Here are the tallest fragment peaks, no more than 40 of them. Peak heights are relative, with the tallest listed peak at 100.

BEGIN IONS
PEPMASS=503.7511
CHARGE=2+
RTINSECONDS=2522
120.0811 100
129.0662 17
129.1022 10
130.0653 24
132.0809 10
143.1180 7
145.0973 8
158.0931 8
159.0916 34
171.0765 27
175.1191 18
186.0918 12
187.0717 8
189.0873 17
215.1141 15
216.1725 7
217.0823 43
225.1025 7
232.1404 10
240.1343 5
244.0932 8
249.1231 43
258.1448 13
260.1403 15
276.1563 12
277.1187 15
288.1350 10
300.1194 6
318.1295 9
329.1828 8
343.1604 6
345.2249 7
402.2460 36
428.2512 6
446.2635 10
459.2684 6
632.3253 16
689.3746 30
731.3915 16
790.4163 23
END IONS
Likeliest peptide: TDTWTGIGR
Match probability: 99%
Molecular formula: C43H67N13O15
Theoretical neutral mass: 1005.4880 Da
Precursor error: -0.3 ppm
Bond coverage: 6 of 8
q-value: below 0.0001
Protein's organism: Proteus mirabilis
Residues whose order the peaks leave open: T1-D2, W4-T5
Annotated peaks:
m/z 158.0931: y1-NH3
m/z 159.0916: Imm-W
m/z 175.1191: y1
m/z 189.0873: a2
m/z 215.1141: y2-NH3
m/z 217.0823: b2
m/z 232.1404: y2
m/z 300.1194: b3-H2O
m/z 318.1295: b3
m/z 329.1828: internal TGIG
m/z 345.2249: y3
m/z 402.2460: y4
m/z 689.3746: y6
m/z 790.4163: y7

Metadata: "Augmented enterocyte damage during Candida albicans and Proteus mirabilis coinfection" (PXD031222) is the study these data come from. Species in the dataset: Candida albicans and Proteus mirabilis HI4320. The sample: strain: HI4320; medium: KBM cell culture medium; treatment: none (unconditioned medium); time: 5 h. Proteins were proteolysed with trypsin. The spectra were recorded on Q Exactive HF.